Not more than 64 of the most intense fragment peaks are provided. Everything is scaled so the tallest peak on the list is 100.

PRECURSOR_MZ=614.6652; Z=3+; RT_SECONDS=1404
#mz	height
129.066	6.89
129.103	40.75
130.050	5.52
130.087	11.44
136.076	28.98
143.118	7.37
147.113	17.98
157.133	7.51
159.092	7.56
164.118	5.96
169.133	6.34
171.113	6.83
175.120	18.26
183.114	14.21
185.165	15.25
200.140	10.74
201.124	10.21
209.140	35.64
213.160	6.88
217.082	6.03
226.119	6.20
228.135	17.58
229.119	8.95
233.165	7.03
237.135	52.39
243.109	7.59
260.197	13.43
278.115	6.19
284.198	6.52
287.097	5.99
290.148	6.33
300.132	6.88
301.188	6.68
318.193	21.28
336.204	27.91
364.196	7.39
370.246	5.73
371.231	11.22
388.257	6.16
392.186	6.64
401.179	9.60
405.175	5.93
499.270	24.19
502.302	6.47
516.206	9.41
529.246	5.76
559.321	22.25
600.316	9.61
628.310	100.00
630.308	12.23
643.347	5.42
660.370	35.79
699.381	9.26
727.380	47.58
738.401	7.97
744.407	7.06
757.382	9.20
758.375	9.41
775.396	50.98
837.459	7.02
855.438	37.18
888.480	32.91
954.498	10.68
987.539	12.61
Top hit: HVVYEVQVLDTGNQLK (very high)
Mods: none; Bond coverage: 14 of 15; Neutral mass: 1840.974 Da
Peaks accounted for: y1 (147.113); y2 (260.197); y3 (388.257); y4 (502.302); y5 (559.321); y6 (660.370); y7 (775.396); y8 (888.480); b2 (237.135); b3 (336.204); b4 (499.270); b5 (628.310); b6 (727.380); b6^2 (364.196); b7 (855.438); b8 (954.498); y1-H2O (129.103); y1-NH3 (130.087); y3-H2O (370.246); y3-NH3 (371.231); y6-NH3 (643.347); y7-H2O (757.382); y7-NH3 (758.375); b3-H2O (318.193); a2 (209.140); a5 (600.316); a6 (699.381); int(VL-CO) (185.165); int(VQ-CO) (200.140); int(EV-CO) (201.124); int(VL) (213.160); int(DT) (217.082); int(VQ) (228.135); int(EV) (229.119); int(NQ) (243.109); int(GNQ) (300.132); int(VYE) (392.186); int(TGNQ) (401.179); Imm-Y (136.076)

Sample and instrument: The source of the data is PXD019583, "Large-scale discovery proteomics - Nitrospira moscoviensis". Source species: Nitrospira moscoviensis. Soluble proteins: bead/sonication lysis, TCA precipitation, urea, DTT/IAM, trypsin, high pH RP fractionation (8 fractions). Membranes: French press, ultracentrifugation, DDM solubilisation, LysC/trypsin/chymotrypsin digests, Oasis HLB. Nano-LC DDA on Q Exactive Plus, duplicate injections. The peptides come from proteins digested with trypsin.